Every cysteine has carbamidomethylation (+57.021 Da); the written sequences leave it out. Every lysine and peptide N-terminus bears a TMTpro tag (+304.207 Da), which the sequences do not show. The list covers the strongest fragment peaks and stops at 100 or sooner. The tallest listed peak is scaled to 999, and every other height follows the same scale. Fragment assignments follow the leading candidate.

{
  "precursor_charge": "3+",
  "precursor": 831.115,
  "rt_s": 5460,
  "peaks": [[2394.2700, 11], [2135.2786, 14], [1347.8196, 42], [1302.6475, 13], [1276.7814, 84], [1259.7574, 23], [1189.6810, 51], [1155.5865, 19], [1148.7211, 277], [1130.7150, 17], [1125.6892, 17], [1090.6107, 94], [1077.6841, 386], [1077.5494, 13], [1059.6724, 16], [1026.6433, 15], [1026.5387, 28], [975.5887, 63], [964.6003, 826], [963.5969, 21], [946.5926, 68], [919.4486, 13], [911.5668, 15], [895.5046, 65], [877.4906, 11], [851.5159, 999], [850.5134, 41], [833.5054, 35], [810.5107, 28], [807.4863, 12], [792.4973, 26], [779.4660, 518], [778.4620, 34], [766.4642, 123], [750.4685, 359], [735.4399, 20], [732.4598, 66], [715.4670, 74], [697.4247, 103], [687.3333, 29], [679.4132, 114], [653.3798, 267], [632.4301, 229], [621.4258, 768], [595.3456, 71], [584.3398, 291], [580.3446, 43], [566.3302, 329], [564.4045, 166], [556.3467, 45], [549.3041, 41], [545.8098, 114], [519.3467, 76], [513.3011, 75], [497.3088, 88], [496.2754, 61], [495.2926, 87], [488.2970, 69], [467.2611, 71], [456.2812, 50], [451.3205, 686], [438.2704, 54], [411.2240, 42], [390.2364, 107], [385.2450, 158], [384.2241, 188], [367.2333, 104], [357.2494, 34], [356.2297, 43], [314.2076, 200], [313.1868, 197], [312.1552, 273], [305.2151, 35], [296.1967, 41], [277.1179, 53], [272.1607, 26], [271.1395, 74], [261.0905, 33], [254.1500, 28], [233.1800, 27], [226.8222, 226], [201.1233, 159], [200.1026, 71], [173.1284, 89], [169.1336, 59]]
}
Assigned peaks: 451.3205 y1 +K, 653.3798 y3 +SD, 766.4642 y4 +L, 895.5046 y5 +E, 1026.5387 y6 +M, 1155.5865 y7 +E, 1302.6475 y8 +F, 519.3467 b2 +TI, 632.4301 b3 +I, 779.4660 b4 +M[+15.9949], 975.5887 b6 +PV, 1090.6107 b7 +D, 1189.6810 b8 +V, 877.4906 y5-H2O, 715.4670 b4-CH4SO, 1125.6892 b8-CH4SO, 312.1552 internal-PVD, 411.2240 internal-PVDV, 687.3333 internal-PVDVFE, 305.2151 tag ion
Best match: TIIM[+15.9949]PVDVFEMELSDK - 0.99
Modifications: oxidation on M4
Monoisotopic mass: 2490.3247 Da
Explained intensity: 25%
Bond coverage: 12 of 15
Observed mass: 2490.323 Da

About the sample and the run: Enzyme: trypsin. The mass spectrometer was Orbitrap Fusion Lumos.